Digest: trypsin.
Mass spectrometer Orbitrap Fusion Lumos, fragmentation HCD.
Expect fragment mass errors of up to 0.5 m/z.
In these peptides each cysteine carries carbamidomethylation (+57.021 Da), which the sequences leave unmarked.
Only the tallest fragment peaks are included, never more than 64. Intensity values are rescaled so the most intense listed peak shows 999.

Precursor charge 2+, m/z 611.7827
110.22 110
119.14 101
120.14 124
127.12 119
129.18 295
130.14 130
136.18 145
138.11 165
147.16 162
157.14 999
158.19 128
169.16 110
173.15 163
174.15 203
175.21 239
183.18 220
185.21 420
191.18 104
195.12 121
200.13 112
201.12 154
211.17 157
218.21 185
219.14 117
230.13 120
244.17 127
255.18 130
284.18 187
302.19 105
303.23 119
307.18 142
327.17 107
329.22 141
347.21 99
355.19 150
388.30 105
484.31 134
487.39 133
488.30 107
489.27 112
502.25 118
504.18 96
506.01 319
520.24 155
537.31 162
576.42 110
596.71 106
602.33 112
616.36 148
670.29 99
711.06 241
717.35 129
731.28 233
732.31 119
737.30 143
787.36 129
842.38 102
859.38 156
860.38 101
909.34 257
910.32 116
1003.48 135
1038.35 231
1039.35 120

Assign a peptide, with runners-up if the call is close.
{"ALEGDAEW(+3.99)EAK": 0.90}

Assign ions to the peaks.
129.18	y1-H2O
147.16	y1
157.14	a2
185.21	b2
200.13	y2-H2O
201.12	y2-NH3
218.21	y2
329.22	y3-H2O
347.21	y3
537.31	y4
576.42	y10++
737.30	y6
909.34	y8
910.32	y8 iso1
1038.35	y9
1039.35	y9 iso1

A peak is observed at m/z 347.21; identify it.
Identity of m/z 347.21: y3 - the last 3 residues (EAK), charge 1+.